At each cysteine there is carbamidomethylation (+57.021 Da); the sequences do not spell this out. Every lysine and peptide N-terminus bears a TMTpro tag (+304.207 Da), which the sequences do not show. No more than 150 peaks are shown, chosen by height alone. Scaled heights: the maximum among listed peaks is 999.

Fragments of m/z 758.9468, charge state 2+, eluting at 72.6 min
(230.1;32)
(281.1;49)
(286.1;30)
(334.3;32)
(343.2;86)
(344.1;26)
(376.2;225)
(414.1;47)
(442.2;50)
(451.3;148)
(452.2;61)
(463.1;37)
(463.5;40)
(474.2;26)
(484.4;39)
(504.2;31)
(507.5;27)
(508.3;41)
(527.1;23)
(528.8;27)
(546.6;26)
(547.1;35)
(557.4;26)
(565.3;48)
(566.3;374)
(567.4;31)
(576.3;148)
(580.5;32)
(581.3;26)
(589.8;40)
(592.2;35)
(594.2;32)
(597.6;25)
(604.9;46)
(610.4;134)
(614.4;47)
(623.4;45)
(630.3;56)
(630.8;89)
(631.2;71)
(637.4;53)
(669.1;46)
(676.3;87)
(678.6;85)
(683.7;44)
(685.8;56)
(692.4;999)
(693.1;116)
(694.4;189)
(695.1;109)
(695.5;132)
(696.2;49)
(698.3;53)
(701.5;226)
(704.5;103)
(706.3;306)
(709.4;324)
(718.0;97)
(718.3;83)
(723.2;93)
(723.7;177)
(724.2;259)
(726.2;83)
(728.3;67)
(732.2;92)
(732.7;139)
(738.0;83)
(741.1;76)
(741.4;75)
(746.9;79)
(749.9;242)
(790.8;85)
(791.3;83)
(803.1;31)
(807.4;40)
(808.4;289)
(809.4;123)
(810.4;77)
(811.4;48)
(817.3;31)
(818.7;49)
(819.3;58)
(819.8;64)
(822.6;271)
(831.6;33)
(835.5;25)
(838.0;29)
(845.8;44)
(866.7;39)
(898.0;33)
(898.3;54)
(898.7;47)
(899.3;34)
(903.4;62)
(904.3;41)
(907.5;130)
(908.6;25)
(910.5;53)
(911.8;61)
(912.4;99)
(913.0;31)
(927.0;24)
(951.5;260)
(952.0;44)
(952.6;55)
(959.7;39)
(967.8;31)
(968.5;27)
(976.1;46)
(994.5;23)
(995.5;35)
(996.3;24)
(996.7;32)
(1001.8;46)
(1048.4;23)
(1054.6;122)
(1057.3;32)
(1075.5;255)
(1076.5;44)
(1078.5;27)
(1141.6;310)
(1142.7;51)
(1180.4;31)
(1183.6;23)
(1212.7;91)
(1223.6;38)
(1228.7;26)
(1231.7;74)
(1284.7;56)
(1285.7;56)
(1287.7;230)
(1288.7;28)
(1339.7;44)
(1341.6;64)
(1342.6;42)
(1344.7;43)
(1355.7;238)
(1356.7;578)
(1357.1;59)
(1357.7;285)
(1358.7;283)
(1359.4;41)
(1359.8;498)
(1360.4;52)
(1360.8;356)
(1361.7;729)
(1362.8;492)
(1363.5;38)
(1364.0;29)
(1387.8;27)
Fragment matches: 376.2: b1, 566.3: y2, 567.4: y2 13C, 592.2: b3-H2O, 610.4: b3, 692.4: b7++, 709.4: b4, 749.9: precursor-H2O++, 808.4: y4, 809.4: y4 13C, 822.6: b5, 907.5: y5, 908.6: y5 13C, 951.5: b6, 1054.6: y6, 1141.6: y7, 1142.7: y7 13C
Peptide: ASFVLEKD
Estimated probability: 99%
PTMs: only the fixed ones; Chemical formula: C57[13C]14H115N11[15N]4O20; Monoisotopic mass: 1515.8794 Da; Mass error: -0.2 ppm; Explained intensity: 26%; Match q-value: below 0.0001; Species: Streptomyces formicae

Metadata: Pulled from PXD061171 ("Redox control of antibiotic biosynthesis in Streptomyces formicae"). The sample was sourced from Streptomyces formicae. Conditions of this sample: material: whole-cell biomass; medium: SFM agar; time: 5 days growth. Protease: trypsin. The mass spectrometer used was Orbitrap Eclipse, with CID as the fragmentation method. MS2 resolution: low (0.5 m/z tolerance).